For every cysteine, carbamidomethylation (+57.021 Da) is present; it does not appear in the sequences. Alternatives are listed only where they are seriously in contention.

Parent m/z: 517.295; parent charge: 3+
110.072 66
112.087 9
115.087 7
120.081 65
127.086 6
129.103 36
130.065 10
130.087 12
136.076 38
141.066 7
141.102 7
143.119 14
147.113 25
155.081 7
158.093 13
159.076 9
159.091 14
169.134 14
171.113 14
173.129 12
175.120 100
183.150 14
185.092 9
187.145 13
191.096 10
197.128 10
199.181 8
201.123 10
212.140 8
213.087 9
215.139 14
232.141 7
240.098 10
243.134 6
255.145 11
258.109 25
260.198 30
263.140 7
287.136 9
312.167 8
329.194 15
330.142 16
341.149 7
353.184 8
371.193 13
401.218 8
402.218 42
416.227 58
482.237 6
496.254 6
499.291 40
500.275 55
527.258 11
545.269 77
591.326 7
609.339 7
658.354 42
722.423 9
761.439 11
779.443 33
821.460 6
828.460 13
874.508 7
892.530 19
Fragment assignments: 175.120 y1 +R, 329.194 y3 +GP, 416.227 y4 +S, 545.269 y5 +E, 658.354 y6 +L, 828.460 y8 +GL, 201.123 b2 +SI, 496.254 b5 +GHT, 609.339 b6 +L, 722.423 b7 +L, 779.443 b8 +G, 892.530 b9 +L, 158.093 y1-NH3, 255.145 y2-NH3, 312.167 y3-NH3, 527.258 y5-H2O, 591.326 b6-H2O, 761.439 b8-H2O, 173.129 a2, 127.086 internal GP-CO, 143.119 internal IG-CO, 155.081 internal GP, 171.113 internal IG, 187.145 internal TL-CO, 197.128 internal TL-H2O, 215.139 internal TL, 243.134 internal LE, 110.072 Imm-H, 112.087 Imm-R-NH3
Top candidate: SIGHTLLGLLESGPR (0.99)
Calculated monoisotopic mass: 1548.8624 Da
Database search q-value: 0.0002
From protein: Transcriptional regulator PadR-like family protein (SRIMR7_14240, A0ABY3Z188)
Location: 2-16
Taxon: Streptomyces rimosus
Neutral mass: 1548.863 Da

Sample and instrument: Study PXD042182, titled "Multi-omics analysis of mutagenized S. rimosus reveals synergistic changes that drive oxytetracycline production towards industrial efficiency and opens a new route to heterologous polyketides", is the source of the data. The material is from Streptomyces rimosus subsp. rimosus. Sample conditions: material: cells. Proteolytic enzyme: trypsin. These spectra were measured on Q Exactive HF. Peaks come from MaxQuant's processed lists, in which most multiply charged fragments are given as 1+.